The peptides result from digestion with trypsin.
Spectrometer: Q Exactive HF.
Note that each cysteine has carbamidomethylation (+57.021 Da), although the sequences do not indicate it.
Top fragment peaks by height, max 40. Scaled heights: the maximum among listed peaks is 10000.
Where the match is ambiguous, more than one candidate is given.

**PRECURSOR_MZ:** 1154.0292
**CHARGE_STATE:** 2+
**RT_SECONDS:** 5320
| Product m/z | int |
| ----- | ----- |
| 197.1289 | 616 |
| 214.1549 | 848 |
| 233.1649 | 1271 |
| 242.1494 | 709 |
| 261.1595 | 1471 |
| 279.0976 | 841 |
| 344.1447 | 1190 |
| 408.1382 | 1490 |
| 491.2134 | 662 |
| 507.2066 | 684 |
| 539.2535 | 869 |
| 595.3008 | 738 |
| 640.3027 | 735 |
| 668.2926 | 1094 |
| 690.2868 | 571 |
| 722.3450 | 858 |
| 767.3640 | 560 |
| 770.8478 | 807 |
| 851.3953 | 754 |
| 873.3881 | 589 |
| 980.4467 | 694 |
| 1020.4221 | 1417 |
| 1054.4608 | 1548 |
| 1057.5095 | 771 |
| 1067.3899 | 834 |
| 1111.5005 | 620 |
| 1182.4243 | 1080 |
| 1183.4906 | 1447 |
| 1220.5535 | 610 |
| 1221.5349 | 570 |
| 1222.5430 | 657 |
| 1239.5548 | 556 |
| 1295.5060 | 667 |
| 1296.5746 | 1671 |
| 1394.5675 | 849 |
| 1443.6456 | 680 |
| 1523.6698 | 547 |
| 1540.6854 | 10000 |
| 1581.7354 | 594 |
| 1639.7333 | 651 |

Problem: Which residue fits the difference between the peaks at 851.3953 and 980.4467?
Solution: Difference 129.0514, in line with glutamate (E) (residue mass 129.0426).

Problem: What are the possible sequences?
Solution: FLYDEVPGFQMEMMDDLVK
Estimated confidence: probable
Other possibilities: nothing close

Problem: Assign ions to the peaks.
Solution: 851.3953 y7 | 980.4467 y8 | 1111.5005 y9 | 1239.5548 y10 | 1443.6456 y12 | 1540.6854 y13 | 770.8478 y13^2+ | 1639.7333 y14 | 261.1595 b2 | 539.2535 b4 | 668.2926 b5 | 767.3640 b6 | 1221.5349 y10-H2O | 1523.6698 y13-NH3 | 233.1649 a2 | 640.3027 a5 | 197.1289 internal VP | 279.0976 internal YD | 344.1447 internal DEV | 408.1382 internal YDE | 507.2066 internal YDEV | 1222.5430 y10-H2O isotope

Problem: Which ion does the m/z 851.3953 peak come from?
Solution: m/z 851.3953 is identified as y7, representing the last 7 residues (MMDDLVK), charge 1+.

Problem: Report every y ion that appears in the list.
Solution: y7, y8, y9, y10, y12, y13 and y14.

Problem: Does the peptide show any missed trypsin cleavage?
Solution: Missed sites: 0.